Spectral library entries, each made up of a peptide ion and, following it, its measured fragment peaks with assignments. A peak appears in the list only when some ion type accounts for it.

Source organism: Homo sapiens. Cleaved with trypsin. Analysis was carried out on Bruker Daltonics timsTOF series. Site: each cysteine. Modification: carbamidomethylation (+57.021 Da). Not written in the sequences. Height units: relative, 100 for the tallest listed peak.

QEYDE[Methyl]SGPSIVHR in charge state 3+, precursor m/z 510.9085
231.095 <6> (int E[Methyl]S)
279.096 <6> (int YD)
295.149 <10> (y2-NH3)
312.176 <22> (y2)
354.706 <7> (y6²⁺)
383.218 <19> (y7²⁺)
411.243 <59> (y3)
498.270 <4> (y9²⁺)
518.186 <19> (b4-H2O)
519.175 <15> (b4-NH3)
524.329 <40> (y4)
536.198 <11> (b4)
547.270 <5> (y10-NH3²⁺)
594.332 <11> (y5-NH3)
611.358 <100> (y5)
637.308 <8> (y11²⁺)
690.405 <6> (y6-H2O)
692.835 <6> (y12-H2O²⁺)
708.413 <89> (y6)
747.425 <8> (y7-H2O)
748.277 <5> (b6-H2O)
749.269 <5> (b6-NH3)
765.433 <30> (y7)
805.295 <35> (b7-H2O)
823.308 <6> (b7)
834.463 <6> (y8-H2O)
852.471 <33> (y8)
989.380 <5> (b9-H2O)
Confidence in the match: 90%